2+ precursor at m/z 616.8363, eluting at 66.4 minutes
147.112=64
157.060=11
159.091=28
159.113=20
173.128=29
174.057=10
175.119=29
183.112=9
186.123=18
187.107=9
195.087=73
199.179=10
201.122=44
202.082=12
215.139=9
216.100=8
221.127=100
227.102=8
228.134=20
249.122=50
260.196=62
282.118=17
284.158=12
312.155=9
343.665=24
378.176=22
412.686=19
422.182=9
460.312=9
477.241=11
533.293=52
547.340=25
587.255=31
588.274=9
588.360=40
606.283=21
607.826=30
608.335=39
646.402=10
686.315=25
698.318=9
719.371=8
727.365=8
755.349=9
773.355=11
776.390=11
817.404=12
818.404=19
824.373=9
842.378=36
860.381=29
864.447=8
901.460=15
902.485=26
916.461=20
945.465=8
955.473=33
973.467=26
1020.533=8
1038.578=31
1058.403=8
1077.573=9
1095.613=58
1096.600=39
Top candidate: HGSASFVSSLLK
Posterior probability: 99%
Other possibilities: -
Modified residues: none; Chemical formula: C55H89N15O17; Intensity explained: 51%; Bond coverage: 9 of 11; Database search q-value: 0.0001; Taxon: Rattus norvegicus; Observed mass: 1231.658 Da
Peak assignments:
- 195.087: b2
- 147.112: y1
- 260.196: y2
- 1095.613: y11
- 201.122: int SL
- 842.378: b9-H2O
- 955.473: b10-H2O
- 587.255: b6
- 1038.578: y10
- 607.826: p-H2O++
- 860.381: b9
- 173.128: int SL-CO
- 973.467: b10
- 686.315: b7
- 547.340: y5
- 343.665: b7++
- 378.176: b8-H2O++
- 159.113: int VS-CO
- 282.118: b3
- 773.355: b8
- 646.402: y6
- 422.182: b5-H2O
- 187.107: int VS
- 460.312: y4
- 183.112: int SL-H2O
- 755.349: b8-H2O
- 1077.573: y11-H2O

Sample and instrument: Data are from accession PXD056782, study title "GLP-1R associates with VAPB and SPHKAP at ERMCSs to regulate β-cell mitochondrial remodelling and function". Taxonomy: Rattus norvegicus. Conditions of this sample: material: beta cell line (insulinoma cells); extract: anti-FLAG co-immunoprecipitate, on-bead tryptic digest. Digestion: trypsin. Note that the data were acquired on Q Exactive with HCD fragmentation.